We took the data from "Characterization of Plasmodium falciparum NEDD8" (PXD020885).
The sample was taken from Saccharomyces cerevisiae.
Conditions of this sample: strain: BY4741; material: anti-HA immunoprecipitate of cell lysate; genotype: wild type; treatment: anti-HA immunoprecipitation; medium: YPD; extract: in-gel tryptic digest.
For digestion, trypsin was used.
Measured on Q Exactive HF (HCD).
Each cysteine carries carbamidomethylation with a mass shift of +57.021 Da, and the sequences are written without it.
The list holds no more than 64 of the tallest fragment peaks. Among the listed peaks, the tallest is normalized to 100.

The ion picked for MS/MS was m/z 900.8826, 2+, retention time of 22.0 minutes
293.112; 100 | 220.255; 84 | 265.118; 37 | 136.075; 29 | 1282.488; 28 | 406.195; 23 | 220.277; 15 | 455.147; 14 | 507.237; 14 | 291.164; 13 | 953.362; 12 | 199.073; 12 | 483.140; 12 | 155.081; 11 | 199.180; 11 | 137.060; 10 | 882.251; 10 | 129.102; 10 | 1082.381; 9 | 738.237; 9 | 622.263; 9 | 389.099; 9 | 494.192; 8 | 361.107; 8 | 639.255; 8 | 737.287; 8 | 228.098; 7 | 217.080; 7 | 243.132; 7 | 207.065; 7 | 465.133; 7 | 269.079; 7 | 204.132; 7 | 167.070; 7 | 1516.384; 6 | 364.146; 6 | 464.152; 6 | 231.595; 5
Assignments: 204.13 = y2 +GK | 291.16 = y3 +S | 507.24 = y5 +SE | 622.26 = y6 +D | 737.29 = y7 +D | 953.36 = y9 +SE | 1282.49 = y12 +AEE | 293.11 = b2 +YE | 406.20 = b3 +L | 129.10 = y1-H2O | 265.12 = a2 | 217.08 = internal ES | 243.13 = internal EL | 136.08 = immonium Y
Candidate sequences: {"YELIAEESEDDSESGK": "very strong"}
Modified residues: none; Precursor error: -4.4 ppm; Explained intensity: 51%; Backbone bonds with an ion: 9 of 15; Source protein: DNA-directed RNA polymerase II subunit RPB2 (RPB2, P08518); Residues: 149-164; Organism: Saccharomyces cerevisiae; Observed mass: 1799.751 Da; Residues the ladder does not order: Y1-E2, A5-E7, S8-E9, S12-E13, G15-K16